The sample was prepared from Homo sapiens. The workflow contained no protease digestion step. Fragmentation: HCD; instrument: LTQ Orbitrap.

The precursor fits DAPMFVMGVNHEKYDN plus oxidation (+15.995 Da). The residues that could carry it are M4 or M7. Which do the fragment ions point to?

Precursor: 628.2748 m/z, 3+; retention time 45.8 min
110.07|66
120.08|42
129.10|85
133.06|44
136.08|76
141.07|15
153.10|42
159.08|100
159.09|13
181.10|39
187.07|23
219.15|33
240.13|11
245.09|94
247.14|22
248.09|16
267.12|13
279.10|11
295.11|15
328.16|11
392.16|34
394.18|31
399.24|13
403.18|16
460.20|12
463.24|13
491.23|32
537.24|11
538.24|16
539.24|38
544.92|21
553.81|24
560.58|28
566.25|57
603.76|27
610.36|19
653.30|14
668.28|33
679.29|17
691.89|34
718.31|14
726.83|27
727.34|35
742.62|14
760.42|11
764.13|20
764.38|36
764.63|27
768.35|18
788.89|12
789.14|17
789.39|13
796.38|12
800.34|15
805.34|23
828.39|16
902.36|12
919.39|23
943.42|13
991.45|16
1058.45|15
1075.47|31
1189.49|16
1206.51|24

Looking at y10(2+) at 603.76, y12(2+) at 726.83 and y10 at 1206.51, the match is with M4, not with M7. Assigned site M4: DAPM[Oxidation]FVMGVNHEKYDN.

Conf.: 99%
Peak labels:
imm(H): 110.07
imm(F): 120.08
y1: 133.06
imm(Y): 136.08
a2: 159.08
b2: 187.07
internal-FV-28: 219.15
internal-PM[Oxidation]: 245.09
internal-FV: 247.14
y2: 248.09
internal-M[Oxidation]F-28: 267.12
internal-YD: 279.10
internal-M[Oxidation]F: 295.11
internal-PM[Oxidation]F: 392.16
internal-M[Oxidation]FV: 394.18
y6(2+): 403.18
y7(2+): 460.20
internal-PM[Oxidation]FV: 491.23
y9(2+): 538.24
y4: 539.24
y14(3+): 566.25
y10(2+): 603.76
y11(2+): 653.30
y5: 668.28
internal-PM[Oxidation]FVMG: 679.29
y12-17(2+): 718.31
y12(2+): 726.83
y12(2+)+i: 727.34
y13-64(2+): 768.35
y13(2+): 800.34
y6: 805.34
y7-17: 902.36
y7: 919.39
y9-17: 1058.45
y9: 1075.47
y10-17: 1189.49
y10: 1206.51